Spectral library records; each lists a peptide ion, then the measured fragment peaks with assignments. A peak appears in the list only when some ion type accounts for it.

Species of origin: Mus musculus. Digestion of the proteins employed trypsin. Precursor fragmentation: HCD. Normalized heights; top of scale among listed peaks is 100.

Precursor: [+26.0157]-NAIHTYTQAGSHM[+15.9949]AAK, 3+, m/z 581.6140
129.102	51	y1-H2O
130.086	26	y1-NH3
136.076	26	Y immonium
141.065	13	b1
147.112	38	y1
184.108	55	a2
201.123	15	y2-NH3
212.103	100	b2
239.113	16	internal HT
251.149	24	internal IH
325.186	13	b3
394.689	11	y8^2
405.198	14	b7-H2O^2
414.205	11	b7^2
436.216	15	y4
462.239	13	b4
509.282	11	y5-CH4SO
563.291	24	b5
573.286	34	y5
641.296	14	y12^2
653.336	33	y7-CH4SO
660.312	15	y6
677.827	19	y13-CH4SO^2
700.818	15	y13-H2O^2
701.317	16	y13-NH3^2
708.340	12	b6-H2O
709.827	29	y13^2
710.327	31	y13^2 isotope
717.338	48	y7
724.372	31	y8-CH4SO
726.357	24	b6
766.363	21	y14^2
788.372	46	y8
809.394	24	b7-H2O
827.406	20	b7
955.456	11	b8
1017.463	12	y10
Confidence: high, 90%